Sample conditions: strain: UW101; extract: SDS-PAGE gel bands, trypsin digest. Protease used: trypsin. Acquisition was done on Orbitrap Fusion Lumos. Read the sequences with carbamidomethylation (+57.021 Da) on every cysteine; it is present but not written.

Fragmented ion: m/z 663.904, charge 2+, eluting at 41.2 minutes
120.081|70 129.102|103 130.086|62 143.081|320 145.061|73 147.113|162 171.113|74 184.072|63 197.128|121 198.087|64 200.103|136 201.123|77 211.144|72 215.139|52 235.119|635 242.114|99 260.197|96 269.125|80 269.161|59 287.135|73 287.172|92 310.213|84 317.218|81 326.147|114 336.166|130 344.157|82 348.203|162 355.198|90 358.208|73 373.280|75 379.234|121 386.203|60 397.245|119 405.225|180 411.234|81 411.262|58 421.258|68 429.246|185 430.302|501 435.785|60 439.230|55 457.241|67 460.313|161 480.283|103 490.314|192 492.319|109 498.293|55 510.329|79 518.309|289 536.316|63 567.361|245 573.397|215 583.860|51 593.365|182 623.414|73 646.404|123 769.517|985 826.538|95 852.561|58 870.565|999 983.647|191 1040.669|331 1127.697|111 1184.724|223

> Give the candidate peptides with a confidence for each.
AAGSGITPVLSILK
Estimated probability: 0.99

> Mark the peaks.
147.113 y1+ | 260.197 y2+ | 373.280 y3+ | 460.313 y4+ | 573.397 y5+ | 769.517 y7+ | 870.565 y8+ | 435.785 y8++ | 983.647 y9+ | 1040.669 y10+ | 1127.697 y11+ | 1184.724 y12+ | 143.081 b2+ | 200.103 b3+ | 287.135 b4+ | 344.157 b5+ | 457.241 b6+ | 129.102 y1-H2O+ | 130.086 y1-NH3+ | 852.561 y8-H2O+ | 583.860 y12-H2O++ | 269.125 b4-H2O+ | 326.147 b5-H2O+ | 439.230 b6-H2O+ | 429.246 a6+ | 145.061 internal GS | 171.113 internal GI | 197.128 internal PV | 201.123 internal LS | 215.139 internal IT | 310.213 internal PVL | 397.245 internal PVLS | 411.262 internal ITPV | 510.329 internal PVLSI | 623.414 internal PVLSIL

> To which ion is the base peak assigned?
What appears at m/z 870.565 is y8+, namely the last 8 residues (TPVLSILK), charge 1+.